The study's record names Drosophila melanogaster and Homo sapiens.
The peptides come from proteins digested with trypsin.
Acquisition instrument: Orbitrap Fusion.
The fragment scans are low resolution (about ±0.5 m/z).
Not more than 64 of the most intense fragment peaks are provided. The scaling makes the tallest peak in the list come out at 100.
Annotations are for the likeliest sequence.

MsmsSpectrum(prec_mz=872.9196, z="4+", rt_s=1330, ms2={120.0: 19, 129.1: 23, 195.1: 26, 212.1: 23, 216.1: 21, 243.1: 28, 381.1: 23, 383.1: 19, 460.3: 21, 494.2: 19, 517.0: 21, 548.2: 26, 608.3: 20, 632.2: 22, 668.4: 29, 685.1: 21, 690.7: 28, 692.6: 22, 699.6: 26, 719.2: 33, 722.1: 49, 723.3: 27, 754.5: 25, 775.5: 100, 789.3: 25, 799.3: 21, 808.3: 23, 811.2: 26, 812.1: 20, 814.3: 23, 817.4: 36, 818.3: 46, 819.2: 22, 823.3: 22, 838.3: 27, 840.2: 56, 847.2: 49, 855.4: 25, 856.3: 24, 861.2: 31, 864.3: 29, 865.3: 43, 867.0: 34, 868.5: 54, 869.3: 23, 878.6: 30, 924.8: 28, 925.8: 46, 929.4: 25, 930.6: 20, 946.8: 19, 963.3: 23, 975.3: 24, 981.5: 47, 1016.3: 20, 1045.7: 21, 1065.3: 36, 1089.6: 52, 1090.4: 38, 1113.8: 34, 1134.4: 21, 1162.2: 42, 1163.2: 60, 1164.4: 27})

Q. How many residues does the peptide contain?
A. It has 32 residues.

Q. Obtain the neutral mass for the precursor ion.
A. The expression (m/z − 1.00728) × 4 evaluates to 3487.649 Da.

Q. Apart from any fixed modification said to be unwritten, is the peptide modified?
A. No.

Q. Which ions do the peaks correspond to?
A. y5 (632.2), y6 +S (719.2), y8 +GA (847.2), y9 +Q (975.3), y14++ (754.5), y15++ +N (811.2), y17++ +NI (924.8), y18++ +L (981.5), y20++ +SE (1089.6), y21++ +F (1163.2), b2 +GH (195.1), b4 +DA (381.1), b5 +I (494.2), b6 +N (608.3), b7 +N (722.1), b9 +LQ (963.3), b8-H2O (817.4), immonium F (120.0), b7 iso1 (723.3)

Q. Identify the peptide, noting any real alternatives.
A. GHDAINNLQSNFSELNINKPSGYQGASNQQSR
Chance of being right: 99%

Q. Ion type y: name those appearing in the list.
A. y5, y6, y8, y9, y14, y15, y17, y18, y20 and y21.

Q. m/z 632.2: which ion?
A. m/z 632.2 is assigned as y5, that is, the last 5 residues (NQQSR), charge 1+.